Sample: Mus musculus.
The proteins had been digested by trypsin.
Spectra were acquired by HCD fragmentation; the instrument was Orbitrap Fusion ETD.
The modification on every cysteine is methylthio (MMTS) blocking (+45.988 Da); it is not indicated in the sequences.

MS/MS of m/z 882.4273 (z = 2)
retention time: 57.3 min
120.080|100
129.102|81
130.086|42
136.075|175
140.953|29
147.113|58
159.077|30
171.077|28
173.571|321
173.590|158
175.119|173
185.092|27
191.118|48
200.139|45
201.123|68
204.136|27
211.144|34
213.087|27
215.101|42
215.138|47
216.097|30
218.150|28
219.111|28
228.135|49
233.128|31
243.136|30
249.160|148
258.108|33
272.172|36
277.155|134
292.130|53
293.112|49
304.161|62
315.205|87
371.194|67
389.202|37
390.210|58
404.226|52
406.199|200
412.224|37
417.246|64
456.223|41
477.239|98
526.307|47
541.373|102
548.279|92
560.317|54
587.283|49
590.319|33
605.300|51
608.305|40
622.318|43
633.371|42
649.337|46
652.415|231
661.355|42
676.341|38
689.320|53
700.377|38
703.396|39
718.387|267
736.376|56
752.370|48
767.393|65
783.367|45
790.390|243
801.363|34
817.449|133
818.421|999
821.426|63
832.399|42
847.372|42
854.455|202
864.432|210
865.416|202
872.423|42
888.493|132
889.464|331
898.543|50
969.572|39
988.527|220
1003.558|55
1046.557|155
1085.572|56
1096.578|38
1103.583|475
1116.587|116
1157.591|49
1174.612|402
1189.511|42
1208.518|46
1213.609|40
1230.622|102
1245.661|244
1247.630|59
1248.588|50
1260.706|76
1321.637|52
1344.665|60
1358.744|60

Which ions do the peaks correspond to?
- y1 +R, 175.12
- y2 +E, 304.16
- y3 +L, 417.25
- y4 +M, 548.28
- y5 +Q, 676.34
- y6 +N, 790.39
- y7 +V, 889.46
- y8 +V, 988.53
- y9 +Q, 1116.59
- y10 +N, 1230.62
- y11 +N, 1344.67
- b2 +AF, 219.11
- y7-NH3, 872.42
- y10-NH3, 1213.61
- a2, 191.12
- imm F, 120.08

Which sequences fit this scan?
1) AFSNNNQVVNQMLER [99%]

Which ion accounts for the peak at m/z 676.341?
m/z: 676.341 | Ion: y5 | Description: the last 5 residues (QMLER), charge 1+